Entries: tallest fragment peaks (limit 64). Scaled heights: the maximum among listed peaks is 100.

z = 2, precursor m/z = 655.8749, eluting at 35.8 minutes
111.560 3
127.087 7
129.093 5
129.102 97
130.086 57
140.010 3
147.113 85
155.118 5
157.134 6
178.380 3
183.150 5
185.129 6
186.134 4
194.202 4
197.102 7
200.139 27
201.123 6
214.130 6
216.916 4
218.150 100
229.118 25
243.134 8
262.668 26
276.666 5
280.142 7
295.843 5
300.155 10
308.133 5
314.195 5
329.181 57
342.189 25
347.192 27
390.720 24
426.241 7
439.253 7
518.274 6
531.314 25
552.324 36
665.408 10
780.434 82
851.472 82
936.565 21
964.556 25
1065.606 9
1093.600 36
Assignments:
| m/z | ion |
|---|---|
| 147.113 | y1 |
| 218.150 | y2 |
| 347.192 | y3 |
| 531.314 | y5 |
| 214.130 | b1 |
| 342.189 | b2 |
| 552.324 | b4 |
| 665.408 | b5 |
| 780.434 | b6 |
| 390.720 | b6++ |
| 851.472 | b7 |
| 426.241 | b7++ |
| 964.556 | b8 |
| 1093.600 | b9 |
| 129.102 | y1-H2O |
| 130.086 | y1-NH3 |
| 200.139 | y2-H2O |
| 201.123 | y2-NH3 |
| 329.181 | y3-H2O |
| 186.134 | a1 |
| 314.195 | a2 |
| 936.565 | a8 |
| 1065.606 | a9 |
| 157.134 | int(AI-CO) |
| 185.129 | int(AI) |
| 229.118 | int(LD) |
| 243.134 | int(IE) |
| 300.155 | int(LDA) |
| 439.253 | int(PILD) |
Hits:
- (+57.02)-RQPILDAIEAK | fairly confident
Formula: C57H99N17O18 | Precursor mass error: -0.1 ppm | Matched intensity: 90% | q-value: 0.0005 | Protein: Serine/threonine-protein kinase 4 (STK4, Q13043) | Protein positions: 470-480 | Organism: Homo sapiens | Order taken from the database: P3-I4

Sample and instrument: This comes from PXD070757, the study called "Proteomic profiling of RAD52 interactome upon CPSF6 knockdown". The sample originates from Homo sapiens. The study maps proteins that co-purify with FLAG-tagged RAD52 in HEK293T cells and asks how the interactome changes when CPSF6 is depleted by shRNA. RAD52-FLAG pulldowns from CPSF6-knockdown and control-shRNA cells are compared, with an empty-vector FLAG pulldown as background control. Peptides were produced with trypsin as the protease. Fragmentation was carried out by HCD, with Q Exactive as the instrument.